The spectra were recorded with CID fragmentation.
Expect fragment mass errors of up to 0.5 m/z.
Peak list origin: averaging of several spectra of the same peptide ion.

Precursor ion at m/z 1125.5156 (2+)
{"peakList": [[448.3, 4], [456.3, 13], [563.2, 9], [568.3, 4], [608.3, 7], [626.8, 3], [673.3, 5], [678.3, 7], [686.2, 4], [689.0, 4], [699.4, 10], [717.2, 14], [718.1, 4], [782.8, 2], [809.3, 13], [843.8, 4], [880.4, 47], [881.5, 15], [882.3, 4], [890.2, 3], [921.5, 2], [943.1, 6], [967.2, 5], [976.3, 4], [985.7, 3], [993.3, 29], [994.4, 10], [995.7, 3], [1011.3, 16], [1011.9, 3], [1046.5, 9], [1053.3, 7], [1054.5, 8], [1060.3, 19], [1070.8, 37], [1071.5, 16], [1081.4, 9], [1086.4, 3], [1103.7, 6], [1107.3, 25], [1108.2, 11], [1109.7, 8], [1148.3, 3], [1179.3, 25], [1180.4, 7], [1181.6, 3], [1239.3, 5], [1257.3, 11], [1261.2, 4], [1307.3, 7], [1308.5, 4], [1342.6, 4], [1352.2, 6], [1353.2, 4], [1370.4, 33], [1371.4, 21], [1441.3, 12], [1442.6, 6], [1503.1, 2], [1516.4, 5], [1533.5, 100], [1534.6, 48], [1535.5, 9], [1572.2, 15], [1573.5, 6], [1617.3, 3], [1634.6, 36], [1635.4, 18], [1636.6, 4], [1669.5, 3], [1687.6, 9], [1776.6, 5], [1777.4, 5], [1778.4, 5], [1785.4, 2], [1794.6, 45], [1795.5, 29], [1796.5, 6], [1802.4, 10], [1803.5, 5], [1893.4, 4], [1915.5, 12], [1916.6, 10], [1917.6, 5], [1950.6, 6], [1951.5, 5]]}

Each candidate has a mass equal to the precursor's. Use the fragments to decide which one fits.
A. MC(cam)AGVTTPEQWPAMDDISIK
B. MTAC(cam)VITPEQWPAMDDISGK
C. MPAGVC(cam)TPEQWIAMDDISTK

Selected: C, MPAGVC(cam)TPEQWIAMDDISTK.

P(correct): 99%
Labelled peaks:
ion	m/z
y13+	1533.5
y13+ isotope	1534.6
y8+	880.4
y15+	1794.6
y14+	1634.6
b12+	1370.4
y15+ isotope	1795.5
y9+	993.3
y10+	1179.3
b12+ isotope	1371.4
y19++	1060.3
y14+ isotope	1635.4
b10+	1071.5
y18++	1011.3
y8+ isotope	881.5
b7+	717.2
y7+	809.3
b5+	456.3
b17+	1915.5
b13+	1441.3
b11+	1257.3
y9+ isotope	994.4
b16+	1802.4
b17+ isotope	1916.6
y5+	563.2
b15+	1687.6
y6+	678.3
y11+	1307.3
y10+ isotope	1180.4
b10-H2O+	1053.3
y17+	1950.6
b9+	943.1
y15-H2O+ isotope	1777.4
b11-H2O+	1239.3
y15-H2O+	1776.6
b16+ isotope	1803.5
y17+ isotope	1951.5
y11+ isotope	1308.5
b7+ isotope	718.1
a7+	689.0
b15-H2O+	1669.5
b16-NH3+	1785.4